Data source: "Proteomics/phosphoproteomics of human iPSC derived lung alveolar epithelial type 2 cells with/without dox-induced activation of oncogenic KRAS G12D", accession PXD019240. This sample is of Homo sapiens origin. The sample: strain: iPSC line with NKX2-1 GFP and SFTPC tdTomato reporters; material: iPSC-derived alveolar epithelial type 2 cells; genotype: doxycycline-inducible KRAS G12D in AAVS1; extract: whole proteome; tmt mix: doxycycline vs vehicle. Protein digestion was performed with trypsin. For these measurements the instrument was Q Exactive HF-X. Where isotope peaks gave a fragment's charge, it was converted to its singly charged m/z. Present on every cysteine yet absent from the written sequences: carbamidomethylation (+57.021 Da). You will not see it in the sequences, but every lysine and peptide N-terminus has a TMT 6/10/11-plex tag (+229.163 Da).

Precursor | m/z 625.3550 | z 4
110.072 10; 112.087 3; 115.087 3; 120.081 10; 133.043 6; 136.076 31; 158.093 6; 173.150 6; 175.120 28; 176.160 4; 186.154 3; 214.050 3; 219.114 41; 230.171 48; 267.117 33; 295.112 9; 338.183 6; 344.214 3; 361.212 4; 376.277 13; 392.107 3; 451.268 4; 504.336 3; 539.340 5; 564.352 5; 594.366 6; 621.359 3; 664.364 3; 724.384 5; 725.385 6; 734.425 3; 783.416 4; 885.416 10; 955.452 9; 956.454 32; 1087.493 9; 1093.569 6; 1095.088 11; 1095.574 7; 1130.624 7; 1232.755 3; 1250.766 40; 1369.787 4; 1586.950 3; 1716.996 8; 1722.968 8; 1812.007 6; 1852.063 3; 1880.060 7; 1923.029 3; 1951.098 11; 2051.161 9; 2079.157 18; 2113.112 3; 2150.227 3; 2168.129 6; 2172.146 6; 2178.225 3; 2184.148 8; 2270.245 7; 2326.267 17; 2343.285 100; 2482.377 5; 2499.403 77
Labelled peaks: 112.087: imm R-NH3; 120.081: imm F; 136.076: imm Y; 158.093: y1-NH3+; 175.120: y1+; 230.171: tag ion; 344.214: b1+; 783.416: y6+; 1130.624: b6+; 1586.950: b8+
Candidate peptides: {"NGNEKEVKEYAQVFR": "probable"}
Mods: only the fixed ones
Theoretical neutral mass: 2497.3898 Da
Precursor mass error: +0.5 ppm
Intensity explained: 19%
Bonds covered: 5 of 14
Protein match: Catenin alpha-1 (CTNNA1, P35221)
Taxon: Homo sapiens
Observed mass: 2497.391 Da